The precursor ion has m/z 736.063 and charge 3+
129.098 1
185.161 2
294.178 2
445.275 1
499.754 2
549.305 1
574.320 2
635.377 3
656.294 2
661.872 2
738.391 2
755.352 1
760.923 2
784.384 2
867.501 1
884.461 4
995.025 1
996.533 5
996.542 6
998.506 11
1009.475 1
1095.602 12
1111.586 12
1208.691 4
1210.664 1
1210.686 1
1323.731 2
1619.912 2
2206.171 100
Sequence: VIKPSVDQEVINFYENLAK
Assignment confidence: fairly high, 90%
Modified residues: none
Molecular formula: C101H160N24O31
Monoisotopic mass: 2205.1681 Da
Share of listed intensity explained: 33%
Protein's organism: Cuniculiplasma divulgatum
Assignments: [(185.161, "a2"), (445.275, "y4"), (499.754, "y8^2+"), (574.320, "y5"), (656.294, "internal PSVDQE"), (661.872, "b12^2+"), (867.501, "b8"), (884.461, "y7"), (995.025, "b17^2+"), (996.533, "b9"), (998.506, "y8"), (1095.602, "b10"), (1111.586, "y9"), (1208.691, "b11"), (1210.664, "y10")]

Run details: Organism: Cuniculiplasma divulgatum. Experimental condition: strain: S5 (JCM 30642T); material: cells; medium: modified DSMZ medium 88. Protein cleavage by trypsin.